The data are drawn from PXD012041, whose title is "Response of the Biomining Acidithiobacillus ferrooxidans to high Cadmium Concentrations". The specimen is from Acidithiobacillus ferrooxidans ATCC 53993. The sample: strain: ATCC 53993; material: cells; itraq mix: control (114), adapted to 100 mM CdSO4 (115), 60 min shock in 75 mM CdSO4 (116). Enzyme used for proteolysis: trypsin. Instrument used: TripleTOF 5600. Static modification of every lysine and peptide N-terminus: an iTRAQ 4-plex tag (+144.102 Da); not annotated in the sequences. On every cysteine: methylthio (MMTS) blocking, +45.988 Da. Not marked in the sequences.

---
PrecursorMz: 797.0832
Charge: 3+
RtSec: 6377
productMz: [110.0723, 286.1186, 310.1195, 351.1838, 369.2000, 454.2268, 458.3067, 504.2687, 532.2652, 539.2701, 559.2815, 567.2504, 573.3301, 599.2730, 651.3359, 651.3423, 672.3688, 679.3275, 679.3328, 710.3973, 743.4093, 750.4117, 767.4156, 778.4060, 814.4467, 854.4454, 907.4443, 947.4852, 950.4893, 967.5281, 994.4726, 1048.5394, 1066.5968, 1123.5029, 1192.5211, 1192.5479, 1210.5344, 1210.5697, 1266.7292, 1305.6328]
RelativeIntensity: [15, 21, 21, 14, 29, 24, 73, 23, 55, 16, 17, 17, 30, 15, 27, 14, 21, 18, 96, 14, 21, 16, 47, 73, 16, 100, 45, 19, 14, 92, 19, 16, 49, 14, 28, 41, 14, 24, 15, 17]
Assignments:
m/z 458.3067: y4
m/z 573.3301: y5 +D
m/z 710.3973: y6 +H
m/z 767.4156: y7 +G
m/z 854.4454: y8 +S
m/z 967.5281: y9 +I
m/z 1066.5968: y10 +V
m/z 1266.7292: y12 +SL
m/z 369.2000: b2 +SH
m/z 532.2652: b3 +Y
m/z 679.3328: b4 +F
m/z 778.4060: b5 +V
m/z 907.4443: b6 +E
m/z 454.2268: b6^2
m/z 994.4726: b7 +S
m/z 1123.5029: b8 +E
m/z 1210.5344: b9 +S
m/z 950.4893: y9-NH3
m/z 351.1838: b2-H2O
m/z 1192.5479: b9-H2O
m/z 1305.6328: b10-H2O
m/z 504.2687: a3
m/z 651.3359: a4
m/z 110.0723: immonium H
ID: SHYFVESESLVISGHDGILR
Confidence: high
Modified residues: only the fixed ones; Elemental formula: C104[13C]3H165N28[15N]O33; Mass error: +3.4 ppm; Intensity explained: 76%; Bond coverage: 15 of 19; Source protein: Fructose-1,6-bisphosphatase (glpX, A0A2W1K1G0); Residues: 286-305